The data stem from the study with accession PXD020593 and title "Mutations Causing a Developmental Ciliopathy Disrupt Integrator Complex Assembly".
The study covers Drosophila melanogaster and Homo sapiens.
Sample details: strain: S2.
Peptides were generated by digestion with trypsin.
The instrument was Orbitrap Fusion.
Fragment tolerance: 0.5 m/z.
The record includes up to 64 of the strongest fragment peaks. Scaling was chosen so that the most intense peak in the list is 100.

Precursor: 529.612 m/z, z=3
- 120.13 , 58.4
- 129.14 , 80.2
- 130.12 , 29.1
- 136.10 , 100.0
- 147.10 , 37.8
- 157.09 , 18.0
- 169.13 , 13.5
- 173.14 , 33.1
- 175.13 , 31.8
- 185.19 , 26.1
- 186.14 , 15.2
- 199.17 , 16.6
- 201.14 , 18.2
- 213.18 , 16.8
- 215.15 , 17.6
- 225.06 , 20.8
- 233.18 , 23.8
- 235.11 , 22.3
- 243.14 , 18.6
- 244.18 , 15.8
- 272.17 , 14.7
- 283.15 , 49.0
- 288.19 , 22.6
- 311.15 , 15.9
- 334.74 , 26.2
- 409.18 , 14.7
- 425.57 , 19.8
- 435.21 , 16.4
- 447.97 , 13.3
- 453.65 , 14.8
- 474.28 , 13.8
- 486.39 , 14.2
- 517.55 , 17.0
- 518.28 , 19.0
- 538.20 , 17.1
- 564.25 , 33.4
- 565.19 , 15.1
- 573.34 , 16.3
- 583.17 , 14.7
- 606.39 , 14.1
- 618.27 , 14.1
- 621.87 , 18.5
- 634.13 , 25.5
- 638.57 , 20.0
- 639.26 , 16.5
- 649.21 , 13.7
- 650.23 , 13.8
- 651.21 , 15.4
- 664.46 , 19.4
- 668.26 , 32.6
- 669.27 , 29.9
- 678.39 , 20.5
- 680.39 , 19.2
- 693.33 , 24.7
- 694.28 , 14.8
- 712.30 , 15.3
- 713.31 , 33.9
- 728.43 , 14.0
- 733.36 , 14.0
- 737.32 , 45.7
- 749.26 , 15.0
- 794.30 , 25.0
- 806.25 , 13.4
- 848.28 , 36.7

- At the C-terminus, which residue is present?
  K = lysine.

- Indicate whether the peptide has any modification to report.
  Modifications to report: none.

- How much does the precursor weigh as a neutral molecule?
  From (m/z − 1.00728) × 3 we get 1585.814 Da.

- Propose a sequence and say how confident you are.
  #1 YFIESPHPEVLQK, 95%

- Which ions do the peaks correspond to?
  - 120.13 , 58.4 Imm-F
- 129.14 , 80.2 y1-H2O
- 130.12 , 29.1 ?
- 136.10 , 100.0 Imm-Y
- 147.10 , 37.8 y1
- 157.09 , 18.0 ?
- 169.13 , 13.5 ?
- 173.14 , 33.1 ?
- 175.13 , 31.8 ?
- 185.19 , 26.1 ?
- 186.14 , 15.2 ?
- 199.17 , 16.6 ?
- 201.14 , 18.2 ?
- 213.18 , 16.8 ?
- 215.15 , 17.6 ?
- 225.06 , 20.8 ?
- 233.18 , 23.8 ?
- 235.11 , 22.3 ?
- 243.14 , 18.6 ?
- 244.18 , 15.8 ?
- 272.17 , 14.7 ?
- 283.15 , 49.0 a2
- 288.19 , 22.6 ?
- 311.15 , 15.9 b2
- 334.74 , 26.2 ?
- 409.18 , 14.7 ?
- 425.57 , 19.8 ?
- 435.21 , 16.4 ?
- 447.97 , 13.3 ?
- 453.65 , 14.8 ?
- 474.28 , 13.8 y8^2+
- 486.39 , 14.2 b8^2+
- 517.55 , 17.0 ?
- 518.28 , 19.0 ?
- 538.20 , 17.1 ?
- 564.25 , 33.4 ?
- 565.19 , 15.1 ?
- 573.34 , 16.3 ?
- 583.17 , 14.7 ?
- 606.39 , 14.1 ?
- 618.27 , 14.1 ?
- 621.87 , 18.5 ?
- 634.13 , 25.5 ?
- 638.57 , 20.0 ?
- 639.26 , 16.5 ?
- 649.21 , 13.7 ?
- 650.23 , 13.8 ?
- 651.21 , 15.4 ?
- 664.46 , 19.4 ?
- 668.26 , 32.6 ?
- 669.27 , 29.9 ?
- 678.39 , 20.5 ?
- 680.39 , 19.2 ?
- 693.33 , 24.7 ?
- 694.28 , 14.8 ?
- 712.30 , 15.3 ?
- 713.31 , 33.9 y6
- 728.43 , 14.0 ?
- 733.36 , 14.0 ?
- 737.32 , 45.7 b6
- 749.26 , 15.0 ?
- 794.30 , 25.0 ?
- 806.25 , 13.4 ?
- 848.28 , 36.7 ?

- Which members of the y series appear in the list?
  y1, y6 and y8.

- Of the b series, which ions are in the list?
  b2, b6 and b8.

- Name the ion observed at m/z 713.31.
  The ion y6 accounts for m/z 713.31: the last 6 residues (PEVLQK), charge 1+.

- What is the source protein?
  General transcription and DNA repair factor IIH helicase/translocase subunit XPB (hay, Q02870, Drosophila melanogaster), residues 185 to 197.